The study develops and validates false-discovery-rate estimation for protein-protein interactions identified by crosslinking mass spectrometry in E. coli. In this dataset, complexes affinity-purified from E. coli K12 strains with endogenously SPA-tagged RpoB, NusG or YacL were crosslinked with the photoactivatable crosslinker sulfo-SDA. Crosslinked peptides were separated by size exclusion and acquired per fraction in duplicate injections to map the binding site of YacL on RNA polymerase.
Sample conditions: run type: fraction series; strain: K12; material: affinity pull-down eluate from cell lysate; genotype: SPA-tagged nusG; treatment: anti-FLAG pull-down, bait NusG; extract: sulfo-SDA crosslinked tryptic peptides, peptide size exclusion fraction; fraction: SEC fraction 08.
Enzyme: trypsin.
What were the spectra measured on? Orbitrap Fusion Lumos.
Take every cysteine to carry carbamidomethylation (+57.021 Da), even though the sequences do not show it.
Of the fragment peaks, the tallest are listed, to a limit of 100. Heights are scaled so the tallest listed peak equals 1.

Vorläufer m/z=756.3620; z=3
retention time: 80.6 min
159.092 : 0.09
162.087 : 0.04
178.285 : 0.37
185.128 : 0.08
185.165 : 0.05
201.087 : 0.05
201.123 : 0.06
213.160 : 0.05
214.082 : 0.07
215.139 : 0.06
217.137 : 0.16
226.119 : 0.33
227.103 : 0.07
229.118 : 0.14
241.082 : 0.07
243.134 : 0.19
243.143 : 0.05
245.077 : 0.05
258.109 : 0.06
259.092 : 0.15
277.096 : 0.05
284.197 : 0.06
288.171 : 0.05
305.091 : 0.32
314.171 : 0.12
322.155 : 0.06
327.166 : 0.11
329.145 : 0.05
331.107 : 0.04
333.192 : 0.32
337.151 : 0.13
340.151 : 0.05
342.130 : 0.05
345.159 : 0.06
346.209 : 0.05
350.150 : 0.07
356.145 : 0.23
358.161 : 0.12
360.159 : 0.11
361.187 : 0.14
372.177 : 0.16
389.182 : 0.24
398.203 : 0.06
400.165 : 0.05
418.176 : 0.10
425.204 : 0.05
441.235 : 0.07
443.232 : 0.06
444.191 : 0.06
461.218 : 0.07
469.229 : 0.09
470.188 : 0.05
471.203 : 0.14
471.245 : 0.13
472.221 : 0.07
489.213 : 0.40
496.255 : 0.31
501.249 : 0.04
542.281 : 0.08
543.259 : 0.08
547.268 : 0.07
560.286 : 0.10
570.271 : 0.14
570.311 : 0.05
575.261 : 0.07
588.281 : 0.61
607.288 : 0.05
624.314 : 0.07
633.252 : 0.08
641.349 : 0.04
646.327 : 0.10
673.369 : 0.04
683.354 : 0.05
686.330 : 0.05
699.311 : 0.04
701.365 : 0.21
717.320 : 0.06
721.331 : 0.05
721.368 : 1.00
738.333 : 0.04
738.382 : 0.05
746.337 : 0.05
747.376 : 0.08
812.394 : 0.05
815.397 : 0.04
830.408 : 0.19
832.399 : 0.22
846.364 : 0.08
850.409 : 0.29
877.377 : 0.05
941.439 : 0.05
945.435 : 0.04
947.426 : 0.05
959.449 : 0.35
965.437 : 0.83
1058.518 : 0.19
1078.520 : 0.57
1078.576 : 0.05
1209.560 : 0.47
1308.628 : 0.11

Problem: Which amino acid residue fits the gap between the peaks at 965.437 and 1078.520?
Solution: A gap of 113.083 fits leucine or isoleucine (L/I), residue mass 113.084.

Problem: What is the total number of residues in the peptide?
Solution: 19 amino acid residues.

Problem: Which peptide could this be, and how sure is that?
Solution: {"SGCLAVIEEVMLDEPQYWK": "very high"}

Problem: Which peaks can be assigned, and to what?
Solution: 159.092 [W immonium] | 185.128 [internal-LA] | 185.165 [internal-VI-CO] | 201.123 [internal-EV-CO] | 213.160 [internal-VI] | 215.139 [internal-IE-CO] | 226.119 [internal-PQ] | 227.103 [internal-EP] | 229.118 [internal-EV] | 241.082 [internal-EE-H2O] | 243.134 [internal-IE] | 245.077 [internal-DE] | 259.092 [internal-EE] | 277.096 [a3] | 284.197 [internal-LAV] | 305.091 [b3] | 322.155 [internal-YW-CO] | 333.192 [y2] | 340.151 [internal-EEV-H2O] | 342.130 [internal-DEP] | 345.159 [internal-CLA] | 350.150 [internal-YW] | 358.161 [internal-EEV] | 360.159 [internal-EVM] | 361.187 [y5²⁺] | 372.177 [internal-IEE] | 389.182 [internal-PQY] | 400.165 [b4-H2O] | 418.176 [b4] | 461.218 [a5] | 470.188 [internal-DEPQ] | 471.203 [b5-H2O] | 471.245 [internal-VIEE] | 489.213 [b5] | 496.255 [y3] | 560.286 [a6] | 570.271 [b6-H2O] | 575.261 [internal-PQYW] | 588.281 [b6] | 607.288 [y4-NH3] | 624.314 [y4] | 673.369 [a7] | 683.354 [b7-H2O] | 701.365 [b7] | 721.368 [y5] | 812.394 [b8-H2O] | 830.408 [b8] | 832.399 [y6-H2O] | 850.409 [y6] | 941.439 [b9-H2O] | 947.426 [y7-H2O] | 959.449 [b9] | 965.437 [y7] | 1058.518 [b10] | 1078.520 [y8] | 1209.560 [y9] | 1308.628 [y10]

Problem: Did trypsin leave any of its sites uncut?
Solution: Zero.

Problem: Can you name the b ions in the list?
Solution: b3, b4, b5, b6, b7, b8, b9 and b10.

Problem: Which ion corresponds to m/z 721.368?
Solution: The ion at m/z 721.368 is y5, corresponding to the last 5 residues (PQYWK), charge 1+.